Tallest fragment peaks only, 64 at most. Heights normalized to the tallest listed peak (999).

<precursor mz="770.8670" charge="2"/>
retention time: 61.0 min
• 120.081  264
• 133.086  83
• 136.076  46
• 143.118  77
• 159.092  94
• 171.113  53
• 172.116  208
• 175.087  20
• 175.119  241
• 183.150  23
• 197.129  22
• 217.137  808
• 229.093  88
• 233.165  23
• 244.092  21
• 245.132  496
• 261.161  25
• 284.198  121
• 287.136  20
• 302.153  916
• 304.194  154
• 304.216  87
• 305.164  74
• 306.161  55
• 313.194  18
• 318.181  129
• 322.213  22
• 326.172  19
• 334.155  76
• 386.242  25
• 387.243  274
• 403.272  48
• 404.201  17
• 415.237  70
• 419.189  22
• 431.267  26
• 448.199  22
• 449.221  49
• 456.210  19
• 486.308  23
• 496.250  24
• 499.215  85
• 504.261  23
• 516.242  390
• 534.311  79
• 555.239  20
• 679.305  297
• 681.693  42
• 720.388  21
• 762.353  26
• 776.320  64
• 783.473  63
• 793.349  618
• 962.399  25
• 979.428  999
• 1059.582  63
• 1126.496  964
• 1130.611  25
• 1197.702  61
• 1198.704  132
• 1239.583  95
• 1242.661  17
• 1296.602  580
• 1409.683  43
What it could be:
#1 MLGLFWNYPDER, 99%
Mods: none | Formula: C72H101N17O19S | Calculated monoisotopic mass: 1539.7180 Da | Mass error: +0.9 ppm | Matched intensity: 84% | Bond coverage: 10 of 11 | Protein match: Sll1528 protein (sll1528, P74358) | Residues: 824-835 | Protein's organism: Synechocystis sp. | Precursor neutral mass: 1539.719 Da | Order taken from the database: D10-E11
Interpreted peaks: F immonium = 120.081, Y immonium = 136.076, internal LG-CO = 143.118, W immonium = 159.092, internal LG = 171.113, y1 = 175.119, a2 = 217.137, internal LF-CO = 233.165, b2 = 245.132, internal LF = 261.161, internal LGL = 284.198, y2-NH3 = 287.136, b3 = 302.153, internal FW-CO = 306.161, internal GLF = 318.181, internal FW = 334.155, a4 = 387.243, b4 = 415.237, y3 = 419.189, internal LGLF = 431.267, internal FWN = 448.199, y4-NH3 = 499.215, internal GLFW = 504.261, y4 = 516.242, y8-NH3(2+) = 555.239, y5 = 679.305, parent-NH3(2+) = 762.353, y6-NH3 = 776.320, y6 = 793.349, y7-NH3 = 962.399, y7 = 979.428, y8 = 1126.496, y9 = 1239.583, y10 = 1296.602, y11 = 1409.683

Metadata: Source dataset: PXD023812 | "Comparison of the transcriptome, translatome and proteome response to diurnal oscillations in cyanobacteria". Biological source: Synechocystis sp. PCC 6803 substr. GT-I. Recorded for this sample: strain: PCC 6803 substrain GT-I; material: cells; medium: BG-11; setting: turbidostat photobioreactor, artificial day-night light regime, 7% CO2. Protein digestion was performed with trypsin. Spectra were acquired by HCD fragmentation; the instrument was Q Exactive HF.